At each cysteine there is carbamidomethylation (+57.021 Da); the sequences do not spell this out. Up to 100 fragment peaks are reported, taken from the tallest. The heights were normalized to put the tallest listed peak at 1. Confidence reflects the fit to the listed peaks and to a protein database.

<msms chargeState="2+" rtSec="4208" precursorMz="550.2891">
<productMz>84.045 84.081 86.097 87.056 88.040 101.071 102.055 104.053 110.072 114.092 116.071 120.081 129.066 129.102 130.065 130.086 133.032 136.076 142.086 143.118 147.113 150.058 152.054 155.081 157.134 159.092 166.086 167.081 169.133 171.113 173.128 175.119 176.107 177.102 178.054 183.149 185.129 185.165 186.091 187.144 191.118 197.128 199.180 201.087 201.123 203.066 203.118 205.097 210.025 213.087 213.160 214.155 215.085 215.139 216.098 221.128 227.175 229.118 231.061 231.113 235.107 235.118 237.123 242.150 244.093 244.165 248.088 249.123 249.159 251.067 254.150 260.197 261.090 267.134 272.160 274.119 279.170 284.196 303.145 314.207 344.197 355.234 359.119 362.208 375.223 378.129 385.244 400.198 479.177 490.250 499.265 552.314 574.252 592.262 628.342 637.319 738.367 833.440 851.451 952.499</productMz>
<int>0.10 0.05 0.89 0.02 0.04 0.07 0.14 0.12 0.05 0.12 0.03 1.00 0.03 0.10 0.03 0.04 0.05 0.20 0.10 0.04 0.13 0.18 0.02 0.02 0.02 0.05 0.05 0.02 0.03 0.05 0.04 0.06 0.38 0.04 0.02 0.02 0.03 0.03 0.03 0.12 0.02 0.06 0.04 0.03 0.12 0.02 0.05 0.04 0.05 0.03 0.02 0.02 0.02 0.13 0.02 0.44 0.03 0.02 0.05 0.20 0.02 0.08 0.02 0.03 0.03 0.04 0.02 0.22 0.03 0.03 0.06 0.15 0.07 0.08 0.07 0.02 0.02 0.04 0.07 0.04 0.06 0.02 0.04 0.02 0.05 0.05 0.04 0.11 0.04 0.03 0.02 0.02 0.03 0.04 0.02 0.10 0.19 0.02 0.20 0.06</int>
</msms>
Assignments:
Imm-K-NH3: 84.081
Imm-L/I: 86.097
Imm-D: 88.040
Imm-F: 120.081
y1-H2O: 129.102
y1-NH3: 130.086
y1: 147.113
internal-TL-CO: 187.144
internal-TL-H2O: 197.128
internal-DL-CO: 201.123
internal-DD-CO: 203.066
internal-TL: 215.139
a2: 221.128
internal-DL: 229.118
internal-DD: 231.061
b2-H2O: 231.113
b2: 249.123
y2: 260.197
b3-H2O: 344.197
b3: 362.208
y3: 375.223
internal-FDD: 378.129
internal-TFDD: 479.177
y4: 490.250
y5: 637.319
y6: 738.367
y7-H2O: 833.440
y7: 851.451
y8: 952.499
Best match: FTLTFDDLK - 99%
PTMs: none; Elemental formula: C52H78N10O16; Monoisotopic mass: 1098.5597 Da; Error: +3.6 ppm; Intensity explained: 56%; Bond coverage: 8 of 8; Protein: CYRIA/CYRIB Rac1 binding domain-containing protein (PLOB_00027705, A0ABN8NVF3); Residues: 141-149

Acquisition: Sample from Porites lobata. The sample was digested using trypsin. Precursors were fragmented using HCD; instrument: Q Exactive.